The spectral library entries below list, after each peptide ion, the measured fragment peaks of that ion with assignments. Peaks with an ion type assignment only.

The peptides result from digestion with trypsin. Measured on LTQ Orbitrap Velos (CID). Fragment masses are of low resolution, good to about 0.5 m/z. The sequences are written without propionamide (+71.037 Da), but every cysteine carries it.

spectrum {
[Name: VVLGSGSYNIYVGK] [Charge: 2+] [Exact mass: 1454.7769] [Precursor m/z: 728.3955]
- picco 303.1: 4 "y3"
- picco 312.2: 4 "b3"
- picco 466.2: 18 "y4"
- picco 544.3: 4 "y10++"
- picco 572.8: 3 "y11++"
- picco 579.4: 3 "y5"
- picco 620.5: 36 "y12-H2O++"
- picco 629.5: 100 "y12++"
- picco 678.8: 3 "y13++"
- picco 693.5: 7 "y6"
- picco 694.5: 4 "y6 isotope"
- picco 719.4: 5 "p-H2O++"
- picco 856.4: 9 "y7"
- picco 857.5: 5 "y7 isotope"
- picco 943.5: 10 "y8"
- picco 944.5: 5 "y8 isotope"
- picco 972.5: 5 "b10-H2O"
- picco 990.5: 15 "b10"
- picco 991.5: 5 "b10 isotope"
- picco 1000.6: 23 "y9"
- picco 1001.5: 10 "y9 isotope"
- picco 1087.5: 16 "y10"
- picco 1088.5: 5 "y10 isotope"
- picco 1126.6: 6 "y11-H2O"
- picco 1144.5: 30 "y11"
- picco 1145.6: 14 "y11 isotope"
- picco 1153.6: 5 "b11"
- picco 1154.7: 4 "b11 isotope"
- picco 1234.7: 5 "b12-H2O"
- picco 1239.7: 3 "y12-H2O"
- picco 1252.7: 13 "b12"
- picco 1253.7: 10 "b12 isotope"
- picco 1257.7: 20 "y12"
- picco 1258.7: 10 "y12 isotope"
}
Match probability: 99%

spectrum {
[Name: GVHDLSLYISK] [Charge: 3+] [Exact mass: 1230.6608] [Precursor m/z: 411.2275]
- picco 234.1: 8 "y2"
- picco 255.7: 37 "y4++"
- picco 294.2: 11 "b3"
- picco 296.2: 15 "b6-H2O++"
- picco 305.1: 10 "b6++"
- picco 312.2: 23 "y5++"
- picco 330.2: 13 "y3-NH3"
- picco 352.7: 40 "b7-H2O++"
- picco 361.8: 24 "b7++"
- picco 434.4: 10 "b8-H2O++"
- picco 443.3: 19 "b8++"
- picco 510.3: 100 "y4"
- picco 511.3: 14 "y4 isotope"
- picco 591.3: 10 "b6-H2O"
- picco 609.3: 21 "b6"
- picco 623.4: 26 "y5"
- picco 624.5: 6 "y5 isotope"
- picco 704.4: 9 "b7-H2O"
- picco 722.4: 20 "b7"
- picco 723.4: 6 "b7 isotope"
}
Match probability: 99%

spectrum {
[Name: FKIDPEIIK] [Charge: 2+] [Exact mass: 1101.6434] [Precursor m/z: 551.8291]
- picco 276.1: 23 "b2"
- picco 389.3: 12 "b3"
- picco 478.4: 22 "y8++"
- picco 504.3: 25 "b4"
- picco 542.5: 48 "p-H2O++"
- picco 599.4: 54 "y5"
- picco 600.4: 11 "y5 isotope"
- picco 714.4: 33 "y6"
- picco 715.5: 8 "y6 isotope"
- picco 827.5: 100 "y7"
- picco 828.5: 32 "y7 isotope"
- picco 843.5: 7 "b7"
- picco 956.6: 8 "b8"
- picco 957.6: 4 "b8 isotope"
}
Match probability: 98%

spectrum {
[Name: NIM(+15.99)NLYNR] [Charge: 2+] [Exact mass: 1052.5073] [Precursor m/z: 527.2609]
- picco 200.0: 25 "a2"
- picco 228.1: 13 "b2"
- picco 289.0: 15 "y2"
- picco 375.1: 15 "b3"
- picco 413.8: 19 "y6++"
- picco 452.2: 50 "y3"
- picco 453.2: 7 "y3 isotope"
- picco 470.3: 23 "y7++"
- picco 489.3: 6 "b4"
- picco 517.9: 78 "p-H2O++"
- picco 565.3: 14 "y4"
- picco 585.2: 16 "b5-NH3"
- picco 602.2: 27 "b5"
- picco 679.3: 39 "y5"
- picco 680.4: 7 "y5 isotope"
- picco 748.3: 10 "b6-NH3"
- picco 765.5: 10 "b6"
- picco 826.4: 100 "y6"
- picco 827.3: 22 "y6 isotope"
}
Match probability: 99%

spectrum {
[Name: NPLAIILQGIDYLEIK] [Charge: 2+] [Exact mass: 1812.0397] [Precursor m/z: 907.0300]
- picco 389.3: 8 "y3"
- picco 396.2: 8 "b4"
- picco 492.3: 7 "b5-NH3"
- picco 502.3: 8 "y4"
- picco 509.4: 19 "b5"
- picco 605.4: 7 "b6-NH3"
- picco 622.4: 30 "b6"
- picco 665.4: 11 "y5"
- picco 718.5: 11 "b7-NH3"
- picco 735.4: 45 "b7"
- picco 736.5: 11 "b7 isotope"
- picco 780.4: 24 "y6"
- picco 781.4: 8 "y6 isotope"
- picco 845.4: 7 "b8-H2O"
- picco 863.5: 39 "b8"
- picco 864.5: 15 "b8 isotope"
- picco 892.6: 9 "a9"
- picco 893.6: 14 "y7"
- picco 894.7: 9 "y7 isotope"
- picco 920.5: 6 "b9"
- picco 932.5: 7 "y8-H2O"
- picco 950.5: 100 "y8"
- picco 951.5: 29 "y8 isotope"
- picco 1033.7: 18 "b10"
- picco 1034.6: 10 "b10 isotope"
- picco 1060.6: 8 "y9-H2O"
- picco 1061.5: 17 "y9-NH3"
- picco 1062.6: 7 "y9-NH3 isotope"
- picco 1078.7: 39 "y9"
- picco 1079.5: 11 "y9 isotope"
- picco 1148.8: 9 "b11"
- picco 1149.9: 7 "b11 isotope"
- picco 1191.6: 35 "y10"
- picco 1192.7: 19 "y10 isotope"
- picco 1304.9: 20 "y11"
- picco 1305.8: 12 "y11 isotope"
- picco 1311.6: 17 "b12"
- picco 1312.6: 9 "b12 isotope"
- picco 1417.9: 10 "y12"
- picco 1418.8: 6 "y12 isotope"
- picco 1424.9: 45 "b13"
- picco 1425.8: 28 "b13 isotope"
- picco 1553.8: 22 "b14"
- picco 1554.9: 16 "b14 isotope"
- picco 1666.9: 16 "b15"
- picco 1667.9: 12 "b15 isotope"
}
Match probability: 99%

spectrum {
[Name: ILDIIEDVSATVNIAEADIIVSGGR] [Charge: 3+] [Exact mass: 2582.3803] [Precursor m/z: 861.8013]
- picco 289.2: 11 "y3"
- picco 376.2: 14 "y4"
- picco 475.4: 18 "y5"
- picco 588.3: 34 "y6"
- picco 701.5: 10 "y7"
- picco 749.1: 12 "b14++ or y15-H2O++"
- picco 793.6: 19 "y16++"
- picco 816.5: 29 "y8"
- picco 817.6: 11 "y8 isotope"
- picco 887.6: 14 "y9"
- picco 911.5: 28 "b8"
- picco 912.6: 8 "b8 isotope"
- picco 942.0: 8 "b18++"
- picco 989.8: 10 "b19-H2O++"
- picco 998.4: 35 "b9 or b19++"
- picco 1008.8: 16 "y20++"
- picco 1016.6: 20 "y10"
- picco 1055.3: 47 "b20++"
- picco 1069.6: 12 "b10"
- picco 1087.6: 23 "y11"
- picco 1088.7: 9 "y11 isotope"
- picco 1104.8: 78 "b21++"
- picco 1139.4: 18 "b22-H2O++"
- picco 1148.4: 100 "b22++"
- picco 1152.8: 8 "b11-H2O"
- picco 1269.8: 10 "b12"
}
Match probability: 99%